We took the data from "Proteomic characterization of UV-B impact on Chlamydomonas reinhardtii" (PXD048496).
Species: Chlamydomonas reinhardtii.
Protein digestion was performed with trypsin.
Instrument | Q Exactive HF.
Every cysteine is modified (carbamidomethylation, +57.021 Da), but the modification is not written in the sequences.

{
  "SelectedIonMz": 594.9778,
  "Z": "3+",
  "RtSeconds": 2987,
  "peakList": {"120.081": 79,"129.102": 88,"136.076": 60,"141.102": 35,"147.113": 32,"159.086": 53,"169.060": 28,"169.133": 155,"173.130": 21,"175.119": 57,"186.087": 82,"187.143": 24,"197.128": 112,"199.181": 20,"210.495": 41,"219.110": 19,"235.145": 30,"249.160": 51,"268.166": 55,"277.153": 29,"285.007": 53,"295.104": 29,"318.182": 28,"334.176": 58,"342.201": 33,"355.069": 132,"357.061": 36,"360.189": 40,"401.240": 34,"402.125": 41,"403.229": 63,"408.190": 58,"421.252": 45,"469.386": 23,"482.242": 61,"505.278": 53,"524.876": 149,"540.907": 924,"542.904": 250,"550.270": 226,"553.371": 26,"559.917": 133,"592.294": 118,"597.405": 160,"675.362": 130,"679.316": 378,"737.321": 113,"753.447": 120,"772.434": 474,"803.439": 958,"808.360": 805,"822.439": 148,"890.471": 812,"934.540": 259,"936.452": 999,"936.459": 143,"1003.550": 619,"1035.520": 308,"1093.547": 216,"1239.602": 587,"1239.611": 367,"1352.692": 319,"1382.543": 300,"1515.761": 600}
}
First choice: APVYIGFVKEEGFGNR
Confidence: firm
Competing matches: n/a
PTMs: none
Elemental formula: C83H123N21O23
Calculated monoisotopic mass: 1781.9101 Da
Intensity explained: 35%
Bonds covered: 9 of 15
Measured neutral mass: 1781.912 Da
Assigned peaks: immonium F = 120.081 | immonium Y = 136.076 | a2 = 141.102 | y1 = 175.119 | b3 = 268.166 | int(IGF) = 318.182 | int(YIG) = 334.176 | int(PVY) = 360.189 | y5 = 550.270 | y6 = 679.316 | y7 = 808.360 | y8 = 936.452 | y9 = 1035.520 | y11 = 1239.611 | y12 = 1352.692 | y13 = 1515.761